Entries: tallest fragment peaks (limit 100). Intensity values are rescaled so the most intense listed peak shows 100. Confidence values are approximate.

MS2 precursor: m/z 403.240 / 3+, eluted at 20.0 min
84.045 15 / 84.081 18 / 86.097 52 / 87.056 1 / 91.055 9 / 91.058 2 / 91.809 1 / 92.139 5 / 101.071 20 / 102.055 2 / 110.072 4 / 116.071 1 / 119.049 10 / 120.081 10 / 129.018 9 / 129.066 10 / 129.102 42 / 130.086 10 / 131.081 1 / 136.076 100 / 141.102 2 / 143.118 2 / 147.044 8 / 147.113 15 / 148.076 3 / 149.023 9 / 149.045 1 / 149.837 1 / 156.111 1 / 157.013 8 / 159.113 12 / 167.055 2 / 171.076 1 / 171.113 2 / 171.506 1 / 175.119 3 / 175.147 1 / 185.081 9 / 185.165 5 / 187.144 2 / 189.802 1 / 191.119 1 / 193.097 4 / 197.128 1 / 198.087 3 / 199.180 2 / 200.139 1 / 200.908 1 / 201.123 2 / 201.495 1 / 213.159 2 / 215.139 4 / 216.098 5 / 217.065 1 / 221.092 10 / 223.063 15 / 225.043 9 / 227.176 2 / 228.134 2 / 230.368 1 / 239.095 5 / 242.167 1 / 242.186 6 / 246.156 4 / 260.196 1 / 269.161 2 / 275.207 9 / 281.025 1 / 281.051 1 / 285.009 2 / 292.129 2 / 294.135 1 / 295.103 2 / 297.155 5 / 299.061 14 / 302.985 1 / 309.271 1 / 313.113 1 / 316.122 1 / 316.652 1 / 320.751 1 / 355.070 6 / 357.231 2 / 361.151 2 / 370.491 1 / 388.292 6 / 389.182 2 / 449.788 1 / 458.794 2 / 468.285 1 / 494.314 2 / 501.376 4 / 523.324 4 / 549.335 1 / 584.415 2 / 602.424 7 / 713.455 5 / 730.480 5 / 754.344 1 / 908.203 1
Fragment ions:
147.11	y1 +K
275.21	y2 +K
388.29	y3 +L
501.38	y4 +L
602.42	y5 +T
730.48	y6 +Q
458.79	y8²⁺ +SV
494.31	y9²⁺ +A
221.09	b2 +YG
292.13	b3 +A
129.10	y1-H2O
130.09	y1-NH3
584.42	y5-H2O
713.46	y6-NH3
357.23	y6-NH3²⁺
449.79	y8-H2O²⁺
361.15	b4-H2O
193.10	a2
129.07	GA internal
187.14	TL-CO internal
197.13	TL-H2O internal
198.09	GAS-H2O internal
199.18	LL-CO internal
200.14	VQ-CO internal
215.14	TL internal
216.10	GAS internal
227.18	LL internal
228.13	VQ internal
242.19	LK internal
84.05	immonium Q-NH3
84.08	immonium K-NH3
86.10	immonium L/I
101.07	immonium Q
136.08	immonium Y
Likeliest peptide: YGASVQTLLKK
Chance of being right: 99%
Mods: none; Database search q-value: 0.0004; Order not shown by the fragments: Y1-G2, S4-V5

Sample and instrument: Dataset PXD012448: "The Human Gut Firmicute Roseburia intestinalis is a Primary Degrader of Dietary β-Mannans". The biological material was derived from Roseburia intestinalis L1-82. Sample conditions: strain: L1-82; genome: PRJNA30005; medium: YCFA with 0.5% acetylated galactoglucomannan; time: mid-exponential phase. Protease for the digest: trypsin. Tandem mass spectra were obtained on Q Exactive by means of HCD fragmentation.